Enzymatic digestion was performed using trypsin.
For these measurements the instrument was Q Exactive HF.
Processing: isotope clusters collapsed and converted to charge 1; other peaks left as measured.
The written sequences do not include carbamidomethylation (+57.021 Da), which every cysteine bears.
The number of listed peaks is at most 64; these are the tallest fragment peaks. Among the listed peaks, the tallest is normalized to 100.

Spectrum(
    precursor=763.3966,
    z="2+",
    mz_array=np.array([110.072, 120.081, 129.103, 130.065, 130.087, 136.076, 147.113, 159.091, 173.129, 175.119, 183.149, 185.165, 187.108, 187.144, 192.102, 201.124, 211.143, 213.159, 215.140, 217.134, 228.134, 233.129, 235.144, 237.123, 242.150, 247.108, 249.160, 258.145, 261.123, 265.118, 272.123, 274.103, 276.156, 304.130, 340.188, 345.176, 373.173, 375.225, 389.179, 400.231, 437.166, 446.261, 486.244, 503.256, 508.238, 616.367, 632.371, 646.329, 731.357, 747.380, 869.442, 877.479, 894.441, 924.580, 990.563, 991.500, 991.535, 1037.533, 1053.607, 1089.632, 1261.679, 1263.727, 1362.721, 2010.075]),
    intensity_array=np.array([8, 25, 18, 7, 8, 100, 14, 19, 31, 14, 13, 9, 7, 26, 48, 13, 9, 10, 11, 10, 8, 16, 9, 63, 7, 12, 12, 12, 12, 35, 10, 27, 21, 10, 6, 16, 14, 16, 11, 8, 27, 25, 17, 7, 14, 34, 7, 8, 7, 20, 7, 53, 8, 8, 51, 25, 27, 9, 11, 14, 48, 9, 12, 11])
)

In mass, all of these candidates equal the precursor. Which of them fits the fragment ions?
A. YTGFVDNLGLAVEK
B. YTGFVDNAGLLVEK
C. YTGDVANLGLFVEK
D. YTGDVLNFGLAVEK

Answer: D

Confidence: confident, 99%
Fragment ions: immonium F (120.081) | y1-H2O+ (129.103) | y1-NH3+ (130.087) | immonium Y (136.076) | y1+ (147.113) | int. VL-CO (185.165) | int. VL (213.159) | int. LN (228.134) | a2+ (237.123) | int. GLA (242.150) | b2-H2O+ (247.108) | y2-H2O+ (258.145) | b2+ (265.118) | int. GDV (272.123) | int. TGD (274.103) | y2+ (276.156) | b3-H2O+ (304.130) | int. TGDV (373.173) | y3+ (375.225) | b4+ (437.166) | y4+ (446.261) | y6+ (616.367) | y8+ (877.479) | y9+ (990.563) | y10+ (1089.632) | y12+ (1261.679) | y13+ (1362.721)